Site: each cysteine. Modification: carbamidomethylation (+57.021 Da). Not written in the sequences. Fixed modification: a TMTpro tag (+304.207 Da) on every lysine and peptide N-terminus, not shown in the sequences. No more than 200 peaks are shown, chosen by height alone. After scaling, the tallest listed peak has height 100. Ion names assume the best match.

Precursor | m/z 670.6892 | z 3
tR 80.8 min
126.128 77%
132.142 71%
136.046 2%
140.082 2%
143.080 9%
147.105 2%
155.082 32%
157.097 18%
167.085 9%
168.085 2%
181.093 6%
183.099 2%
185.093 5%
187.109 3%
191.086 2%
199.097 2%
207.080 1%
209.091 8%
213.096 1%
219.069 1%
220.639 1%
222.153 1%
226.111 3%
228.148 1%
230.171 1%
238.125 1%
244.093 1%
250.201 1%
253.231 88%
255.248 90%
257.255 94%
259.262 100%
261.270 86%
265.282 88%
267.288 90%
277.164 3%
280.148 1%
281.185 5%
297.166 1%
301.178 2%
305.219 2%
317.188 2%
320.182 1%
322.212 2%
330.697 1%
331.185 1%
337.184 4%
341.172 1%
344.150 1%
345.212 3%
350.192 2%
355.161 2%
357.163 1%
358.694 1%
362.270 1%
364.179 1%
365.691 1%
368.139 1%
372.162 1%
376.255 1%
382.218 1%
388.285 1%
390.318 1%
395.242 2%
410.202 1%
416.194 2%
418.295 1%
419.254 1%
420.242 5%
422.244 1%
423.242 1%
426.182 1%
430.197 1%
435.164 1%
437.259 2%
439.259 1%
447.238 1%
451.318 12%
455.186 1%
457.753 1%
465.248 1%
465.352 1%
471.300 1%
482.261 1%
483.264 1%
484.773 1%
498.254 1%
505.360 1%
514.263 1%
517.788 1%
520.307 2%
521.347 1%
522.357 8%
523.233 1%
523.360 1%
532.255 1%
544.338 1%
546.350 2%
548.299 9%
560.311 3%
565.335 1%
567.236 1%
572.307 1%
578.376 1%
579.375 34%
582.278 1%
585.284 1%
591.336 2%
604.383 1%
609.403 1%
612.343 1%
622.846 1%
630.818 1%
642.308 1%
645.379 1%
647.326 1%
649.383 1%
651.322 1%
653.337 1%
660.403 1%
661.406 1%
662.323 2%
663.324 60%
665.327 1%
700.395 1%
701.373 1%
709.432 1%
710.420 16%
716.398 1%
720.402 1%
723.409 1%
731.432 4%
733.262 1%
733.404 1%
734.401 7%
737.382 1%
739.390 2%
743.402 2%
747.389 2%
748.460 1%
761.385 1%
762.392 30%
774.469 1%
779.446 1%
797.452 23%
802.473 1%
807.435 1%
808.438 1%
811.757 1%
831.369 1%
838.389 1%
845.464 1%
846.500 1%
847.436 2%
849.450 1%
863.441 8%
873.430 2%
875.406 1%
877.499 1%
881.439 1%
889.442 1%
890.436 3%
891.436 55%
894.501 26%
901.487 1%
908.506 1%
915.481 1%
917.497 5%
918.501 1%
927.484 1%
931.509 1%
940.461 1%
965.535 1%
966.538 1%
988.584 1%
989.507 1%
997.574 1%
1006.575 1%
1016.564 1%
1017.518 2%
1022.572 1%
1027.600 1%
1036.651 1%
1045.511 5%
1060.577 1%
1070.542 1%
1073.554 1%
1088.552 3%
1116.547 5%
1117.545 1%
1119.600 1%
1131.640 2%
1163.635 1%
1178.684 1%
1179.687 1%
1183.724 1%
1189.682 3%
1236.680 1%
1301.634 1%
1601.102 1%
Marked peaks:
ion	m/z
tag reporter	126.128
tag reporter	132.142
internal EPGA	355.161
internal PGAPS	410.202
b1	420.242
y1	451.318
a2	520.307
y2	522.357
y2 iso1	523.360
b2	548.299
y9 2+	560.311
y3	579.375
b3	663.324
y4	710.420
a4	734.401
b4	762.392
y5-H2O	779.446
y5	797.452
a5	863.441
b5-H2O	873.430
b5	891.436
y6	894.501
y7	965.535
y7 iso1	966.538
a7	1017.518
y8	1022.572
b7	1045.511
a8	1088.552
b8	1116.547
b8 iso1	1117.545
y9	1119.600
Peptide: DQDVEPGAPSMGAK
Reliability: very high, 99%
PTMs: only the fixed ones; Formula: C73[13C]14H142N18[15N]4O29S; Calculated monoisotopic mass: 2009.0385 Da; Bond coverage: 13 of 13; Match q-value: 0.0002; Residues whose order the peaks leave open: none

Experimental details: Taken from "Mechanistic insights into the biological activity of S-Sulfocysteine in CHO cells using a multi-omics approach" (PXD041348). The specimen is from Cricetulus griseus. Digestion was done with trypsin. MS instrument: timsTOF Pro.